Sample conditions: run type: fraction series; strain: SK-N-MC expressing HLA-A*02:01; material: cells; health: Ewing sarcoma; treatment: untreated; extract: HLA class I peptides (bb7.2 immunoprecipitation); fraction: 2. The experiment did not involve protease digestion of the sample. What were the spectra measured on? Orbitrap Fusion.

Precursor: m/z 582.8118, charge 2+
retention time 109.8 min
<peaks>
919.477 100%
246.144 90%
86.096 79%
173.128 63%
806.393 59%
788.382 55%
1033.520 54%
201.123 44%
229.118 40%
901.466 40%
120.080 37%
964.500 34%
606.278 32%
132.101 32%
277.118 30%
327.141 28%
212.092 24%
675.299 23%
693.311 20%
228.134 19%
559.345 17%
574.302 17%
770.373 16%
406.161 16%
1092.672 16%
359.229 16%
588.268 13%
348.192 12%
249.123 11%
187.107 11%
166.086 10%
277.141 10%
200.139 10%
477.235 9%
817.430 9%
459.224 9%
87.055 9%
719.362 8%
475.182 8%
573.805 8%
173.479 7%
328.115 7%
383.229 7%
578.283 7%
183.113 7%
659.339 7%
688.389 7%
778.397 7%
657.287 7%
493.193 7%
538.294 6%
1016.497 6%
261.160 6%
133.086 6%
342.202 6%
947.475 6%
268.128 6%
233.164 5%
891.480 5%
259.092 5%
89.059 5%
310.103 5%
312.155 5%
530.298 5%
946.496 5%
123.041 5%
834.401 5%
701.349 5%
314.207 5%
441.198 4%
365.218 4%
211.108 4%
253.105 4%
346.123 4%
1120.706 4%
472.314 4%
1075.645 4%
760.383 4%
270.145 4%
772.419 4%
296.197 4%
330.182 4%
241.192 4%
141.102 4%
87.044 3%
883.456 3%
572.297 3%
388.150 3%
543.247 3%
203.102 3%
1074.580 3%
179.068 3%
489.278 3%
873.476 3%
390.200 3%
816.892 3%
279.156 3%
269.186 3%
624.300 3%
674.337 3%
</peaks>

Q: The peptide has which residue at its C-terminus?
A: L/I (leucine or isoleucine).

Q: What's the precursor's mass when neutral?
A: 1163.609 Da, calculated as (m/z − 1.00728) × 2.

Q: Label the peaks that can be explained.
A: 132.10: y1, 246.14: y2, 359.23: y3, 472.31: y4, 559.35: y5, 688.39: y6, 817.43: y7, 964.50: y8, 201.12: b2, 348.19: b3, 477.24: b4, 606.28: b5, 693.31: b6, 806.39: b7, 919.48: b8, 1033.52: b9, 228.13: y2-18, 229.12: y2-17, 342.20: y3-17, 946.50: y8-18, 947.48: y8-17, 183.11: b2-18, 330.18: b3-18, 459.22: b4-18, 588.27: b5-18, 675.30: b6-18, 788.38: b7-18, 901.47: b8-18, 1016.50: b9-17, 173.13: a2, 578.28: a5, 778.40: a7, 891.48: a8, 573.81: p-18^2, 574.30: p-17^2, 233.16: internal LF-28, 249.12: internal FE-28, 259.09: internal EE, 261.16: internal LF, 277.12: internal FE, 296.20: internal SLI-18, 314.21: internal SLI, 328.12: internal EES-18, 346.12: internal EES, 388.15: internal FEE-18, 390.20: internal LFE, 406.16: internal FEE, 493.19: internal FEES, 86.10: L/I immonium, 87.06: N immonium, 120.08: F immonium

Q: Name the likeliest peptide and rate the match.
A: SLFEESLINL (near certain, 99%)

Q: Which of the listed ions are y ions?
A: y1, y2, y3, y4, y5, y6, y7 and y8.

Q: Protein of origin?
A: Protein DOP1B (DOP1B, Q9Y3R5), residues 1417 to 1426.

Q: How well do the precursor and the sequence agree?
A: The expected m/z is 582.8110, making the error +1.4 ppm.

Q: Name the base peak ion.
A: That peak, m/z 919.477, is b8: the first 8 residues (SLFEESLI), charge 1+.